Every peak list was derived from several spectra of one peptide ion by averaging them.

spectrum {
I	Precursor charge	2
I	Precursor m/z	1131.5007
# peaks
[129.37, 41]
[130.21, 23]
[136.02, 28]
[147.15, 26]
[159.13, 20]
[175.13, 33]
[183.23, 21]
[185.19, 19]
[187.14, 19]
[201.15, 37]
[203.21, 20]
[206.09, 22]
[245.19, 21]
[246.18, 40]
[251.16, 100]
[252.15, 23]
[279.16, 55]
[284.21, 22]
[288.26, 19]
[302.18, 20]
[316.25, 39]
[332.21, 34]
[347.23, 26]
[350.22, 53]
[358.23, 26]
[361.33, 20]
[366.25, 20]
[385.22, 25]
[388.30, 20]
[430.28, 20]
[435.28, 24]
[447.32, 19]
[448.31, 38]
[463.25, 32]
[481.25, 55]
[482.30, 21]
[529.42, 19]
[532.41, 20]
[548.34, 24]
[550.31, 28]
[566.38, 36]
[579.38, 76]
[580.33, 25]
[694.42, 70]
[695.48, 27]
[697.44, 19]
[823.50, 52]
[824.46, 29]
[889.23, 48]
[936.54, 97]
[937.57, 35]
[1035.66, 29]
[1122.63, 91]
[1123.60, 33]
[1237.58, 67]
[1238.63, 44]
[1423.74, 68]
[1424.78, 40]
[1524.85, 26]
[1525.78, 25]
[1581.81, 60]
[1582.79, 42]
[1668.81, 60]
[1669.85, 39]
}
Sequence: MFSDLSGTWDSVLEDMSDVK
Probability correct: 0.99
Next best: none close
Calculated mass: 2260.9868 Da | Matched intensity: 60% | Stretches of unproven order: M1-F2, D10-S11
Ion assignments: 251.16 -> a2, 936.54 -> y8, 579.38 -> y5, 694.42 -> y6, 1423.74 -> y12, 1237.58 -> y11, 1668.81 -> y15, 1581.81 -> y14, 481.25 -> b4, 279.16 -> b2, 823.50 -> y7, 1238.63 -> y11 13C, 1582.79 -> y14 13C, 246.18 -> y2, 1424.78 -> y12 13C, 1669.85 -> y15 13C, 448.31 -> y4, 566.38 -> a5, 937.57 -> y8 13C, 463.25 -> b4-H2O, 824.46 -> y7 13C, 1035.66 -> y9, 695.48 -> y6 13C, 1524.85 -> y13, 147.15 -> y1, 580.33 -> y5 13C, 1525.78 -> y13 13C, 482.30 -> b4 13C, 159.13 -> W immonium, 366.25 -> b3, 430.28 -> y4-H2O, 361.33 -> y3

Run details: The sample was taken from Zea mays. The experiment used HCD for fragmentation. MS2 resolution: low (0.5 m/z tolerance).